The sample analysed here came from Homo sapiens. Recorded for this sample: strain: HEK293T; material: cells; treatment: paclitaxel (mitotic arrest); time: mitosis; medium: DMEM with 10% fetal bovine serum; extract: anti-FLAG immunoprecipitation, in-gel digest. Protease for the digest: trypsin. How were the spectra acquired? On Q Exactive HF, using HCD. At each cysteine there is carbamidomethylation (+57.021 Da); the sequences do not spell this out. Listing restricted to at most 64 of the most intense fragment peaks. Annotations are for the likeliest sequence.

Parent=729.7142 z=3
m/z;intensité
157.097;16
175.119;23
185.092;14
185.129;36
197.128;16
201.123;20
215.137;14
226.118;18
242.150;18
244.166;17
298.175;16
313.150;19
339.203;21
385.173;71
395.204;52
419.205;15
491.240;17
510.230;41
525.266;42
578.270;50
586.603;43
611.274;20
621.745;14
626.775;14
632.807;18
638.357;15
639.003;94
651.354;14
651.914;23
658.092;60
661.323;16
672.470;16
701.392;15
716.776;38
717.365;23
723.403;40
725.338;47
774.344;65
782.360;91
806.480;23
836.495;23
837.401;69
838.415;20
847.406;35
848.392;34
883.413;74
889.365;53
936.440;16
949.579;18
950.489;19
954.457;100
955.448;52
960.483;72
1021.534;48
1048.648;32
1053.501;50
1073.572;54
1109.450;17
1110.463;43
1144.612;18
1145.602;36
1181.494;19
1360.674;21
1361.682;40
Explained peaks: 175.119 [y1]; 185.129 [b2]; 313.150 [internal PNT]; 339.203 [internal PQL]; 491.240 [y4]; 525.266 [internal PQLAD]; 578.270 [y5]; 632.807 [y12-NH3++]; 725.338 [y6]; 782.360 [y7]; 883.413 [y8]; 936.440 [y9-H2O]; 954.457 [y9]; 1021.534 [b10]; 1053.501 [y10]
Best match: IAPNTPQLADIVATGFSVCGR
Confidence in the match: 0.99
Modifications: only the fixed ones; Elemental formula: C95H155N27O30S; Precursor mass error: +2.5 ppm; Share of listed intensity explained: 30%; Protein match: BOS complex subunit NOMO2 (NOMO2, Q5JPE7); Residues: 393-413; Species: Homo sapiens; Residues whose order the peaks leave open: I1-A2, P3-D10, V18-G20